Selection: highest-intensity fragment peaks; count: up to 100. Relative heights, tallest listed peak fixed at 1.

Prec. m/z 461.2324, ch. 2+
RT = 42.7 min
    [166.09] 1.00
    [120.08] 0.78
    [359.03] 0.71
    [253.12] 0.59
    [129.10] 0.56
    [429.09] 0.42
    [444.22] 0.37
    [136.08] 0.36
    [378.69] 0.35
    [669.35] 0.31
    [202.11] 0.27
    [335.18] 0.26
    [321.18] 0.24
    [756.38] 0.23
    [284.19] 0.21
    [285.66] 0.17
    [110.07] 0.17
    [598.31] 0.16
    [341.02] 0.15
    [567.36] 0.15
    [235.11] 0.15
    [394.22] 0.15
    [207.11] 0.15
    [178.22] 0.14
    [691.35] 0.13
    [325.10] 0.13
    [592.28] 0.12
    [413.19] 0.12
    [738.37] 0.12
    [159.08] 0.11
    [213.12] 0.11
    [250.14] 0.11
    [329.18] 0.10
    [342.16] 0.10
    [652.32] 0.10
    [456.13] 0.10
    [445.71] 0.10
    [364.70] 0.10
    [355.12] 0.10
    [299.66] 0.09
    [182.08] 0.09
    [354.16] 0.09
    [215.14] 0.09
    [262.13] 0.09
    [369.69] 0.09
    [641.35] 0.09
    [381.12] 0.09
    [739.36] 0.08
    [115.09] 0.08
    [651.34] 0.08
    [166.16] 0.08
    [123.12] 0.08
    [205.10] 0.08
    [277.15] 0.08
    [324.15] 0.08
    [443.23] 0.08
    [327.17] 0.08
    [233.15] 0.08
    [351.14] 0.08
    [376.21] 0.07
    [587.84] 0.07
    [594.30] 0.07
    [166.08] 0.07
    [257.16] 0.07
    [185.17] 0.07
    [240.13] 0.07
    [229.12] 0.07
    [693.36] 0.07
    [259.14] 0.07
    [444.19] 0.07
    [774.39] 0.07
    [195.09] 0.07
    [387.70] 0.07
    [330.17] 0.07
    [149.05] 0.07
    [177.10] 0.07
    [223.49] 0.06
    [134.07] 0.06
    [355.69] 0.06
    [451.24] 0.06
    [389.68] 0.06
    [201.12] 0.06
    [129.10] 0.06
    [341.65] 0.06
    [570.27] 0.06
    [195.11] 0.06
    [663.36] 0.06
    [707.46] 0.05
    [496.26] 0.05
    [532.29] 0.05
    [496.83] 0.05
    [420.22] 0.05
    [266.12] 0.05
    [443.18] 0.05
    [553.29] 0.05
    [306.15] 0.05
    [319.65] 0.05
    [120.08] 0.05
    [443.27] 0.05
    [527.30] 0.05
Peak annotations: y1+ +F 166.09; y2+ +S 253.12; b2+ +KQ 257.16; b3+ +H 394.22; b4+ +G 451.24; b5+ +F 598.31; b5++ 299.66; b6+ +A 669.35; b6++ 335.18; b7+ +S 756.38; b7++ 378.69; y2-H2O+ 235.11; y3-H2O+ 306.15; b2-NH3+ 240.13; b3-H2O+ 376.21; b6-H2O+ 651.34; b6-NH3+ 652.32; b7-H2O+ 738.37; b7-NH3+ 739.36; b7-H2O++ 369.69; a6+ 641.35; internal-HGF 342.16; internal-HGFA 413.19; imm. H 110.07; imm. F 120.08
Putative IDs:
#1 KQHGFASF	0.99
Modified residues: none | Monoisotopic mass: 920.4505 Da | Precursor mass error: -0.2 ppm | Matched intensity: 38% | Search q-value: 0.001 | From protein: Store-operated calcium entry-associated regulatory factor (SARAF, Q96BY9) | Taxon: Homo sapiens | Measured neutral mass: 920.450 Da | Order taken from the database: K1-Q2

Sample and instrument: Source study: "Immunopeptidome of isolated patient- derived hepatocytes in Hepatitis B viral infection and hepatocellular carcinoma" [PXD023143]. Taxonomy: Homo sapiens. The sample: extract: HLA-I bound peptides (immunoprecipitation). Protease digestion: not performed. Acquisition: HCD on Orbitrap Fusion Lumos.